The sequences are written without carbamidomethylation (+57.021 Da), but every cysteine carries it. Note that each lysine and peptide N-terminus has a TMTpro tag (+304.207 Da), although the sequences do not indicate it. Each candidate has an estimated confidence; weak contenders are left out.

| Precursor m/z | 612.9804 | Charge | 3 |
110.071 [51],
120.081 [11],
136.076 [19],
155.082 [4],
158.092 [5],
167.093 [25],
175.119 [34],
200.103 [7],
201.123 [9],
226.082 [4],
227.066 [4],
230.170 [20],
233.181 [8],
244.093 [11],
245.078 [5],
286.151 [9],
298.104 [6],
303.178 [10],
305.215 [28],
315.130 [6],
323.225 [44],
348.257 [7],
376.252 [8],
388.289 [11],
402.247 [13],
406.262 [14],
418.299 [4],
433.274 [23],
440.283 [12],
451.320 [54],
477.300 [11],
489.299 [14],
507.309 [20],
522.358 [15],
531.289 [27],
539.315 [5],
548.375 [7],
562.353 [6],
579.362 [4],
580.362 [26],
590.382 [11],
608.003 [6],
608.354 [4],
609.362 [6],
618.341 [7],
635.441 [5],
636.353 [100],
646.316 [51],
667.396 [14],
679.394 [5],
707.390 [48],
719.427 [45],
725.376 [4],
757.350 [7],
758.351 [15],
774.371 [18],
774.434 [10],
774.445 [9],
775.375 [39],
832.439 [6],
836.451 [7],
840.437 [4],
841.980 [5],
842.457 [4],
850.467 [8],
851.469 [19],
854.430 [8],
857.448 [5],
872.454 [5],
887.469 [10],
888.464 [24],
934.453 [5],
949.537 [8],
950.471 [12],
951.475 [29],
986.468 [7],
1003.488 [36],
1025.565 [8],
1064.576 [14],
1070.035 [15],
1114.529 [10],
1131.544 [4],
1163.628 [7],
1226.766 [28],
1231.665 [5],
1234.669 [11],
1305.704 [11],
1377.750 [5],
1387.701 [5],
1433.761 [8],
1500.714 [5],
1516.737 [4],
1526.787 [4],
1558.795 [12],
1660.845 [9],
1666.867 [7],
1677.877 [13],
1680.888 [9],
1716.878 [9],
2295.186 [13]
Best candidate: TTEAQDLQDEVQR
Conf.: 99%
Calculated mass: 1835.9186 Da
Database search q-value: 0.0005
Residues the ladder does not order: Q5-D6
Marked peaks: 636.35 b3, 646.32 y5, 707.39 b4, 175.12 y1, 305.22 cleaved tag, 531.29 y4, 507.31 b2, 774.37 y6, 406.26 b1, 489.30 b2-H2O, 402.25 y3, 950.47 b6, 303.18 y2, 286.15 y2-NH3, 757.35 y6-NH3, 618.34 b3-H2O, 315.13 internal AQD, 679.39 a4, 158.09 y1-NH3, 608.35 a3, 1516.74 b11-H2O

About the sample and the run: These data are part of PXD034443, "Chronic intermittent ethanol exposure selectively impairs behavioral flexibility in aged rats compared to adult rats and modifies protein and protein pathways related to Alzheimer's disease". Biological source: Rattus norvegicus. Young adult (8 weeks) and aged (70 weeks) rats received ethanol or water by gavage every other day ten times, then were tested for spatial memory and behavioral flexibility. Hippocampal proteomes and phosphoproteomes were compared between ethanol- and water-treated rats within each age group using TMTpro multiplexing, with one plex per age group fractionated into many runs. The sample: material: hippocampus; time: young adult (8 weeks old at start); tmt mix: ethanol gavage and water gavage rats; fraction: 1. Protease used: trypsin. Instrument | Q Exactive HF.